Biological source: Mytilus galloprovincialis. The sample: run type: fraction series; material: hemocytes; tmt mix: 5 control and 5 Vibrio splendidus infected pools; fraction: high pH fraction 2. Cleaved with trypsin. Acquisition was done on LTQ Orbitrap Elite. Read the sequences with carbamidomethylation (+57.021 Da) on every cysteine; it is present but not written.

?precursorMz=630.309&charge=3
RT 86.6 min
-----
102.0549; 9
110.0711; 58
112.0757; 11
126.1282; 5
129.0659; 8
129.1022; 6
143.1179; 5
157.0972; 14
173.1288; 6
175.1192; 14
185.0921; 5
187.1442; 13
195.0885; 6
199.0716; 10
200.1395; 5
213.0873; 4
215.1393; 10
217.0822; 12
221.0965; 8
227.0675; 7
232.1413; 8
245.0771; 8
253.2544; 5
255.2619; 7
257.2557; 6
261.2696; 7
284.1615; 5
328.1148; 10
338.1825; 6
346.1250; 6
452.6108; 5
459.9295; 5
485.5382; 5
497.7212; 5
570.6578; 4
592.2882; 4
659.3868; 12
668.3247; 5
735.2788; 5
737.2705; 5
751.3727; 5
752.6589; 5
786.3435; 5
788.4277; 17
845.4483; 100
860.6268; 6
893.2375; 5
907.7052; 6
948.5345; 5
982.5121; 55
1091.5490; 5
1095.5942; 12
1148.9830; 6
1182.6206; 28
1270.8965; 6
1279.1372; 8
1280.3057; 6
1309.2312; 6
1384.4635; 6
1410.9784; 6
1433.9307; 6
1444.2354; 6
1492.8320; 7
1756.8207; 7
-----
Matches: {"M[Oxidation]TDETISLHGENSLIGR": "almost certain"}
Calculated monoisotopic mass: 1887.8996 Da
Intensity explained: 63%
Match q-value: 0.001
Measured neutral mass: 1887.905 Da
Stretches of unproven order: M1-I6, N12-I15
Annotation:
imm. E	102.0549
imm. H	110.0711
y(1)	175.1192
b(2)-CH4SO	185.0921
int(TI-CO)	187.1442
int(HG)	195.0885
int(TD-H2O)	199.0716
int(TI)	215.1393
int(TD)	217.0822
a(2)	221.0965
int(DE-H2O)	227.0675
y(2)	232.1413
int(DE)	245.0771
int(TDE-H2O)	328.1148
int(SLH)	338.1825
int(TDE)	346.1250
y(6)	659.3868
y(7)	788.4277
y(8)	845.4483
y(9)	982.5121
y(10)	1095.5942
y(11)	1182.6206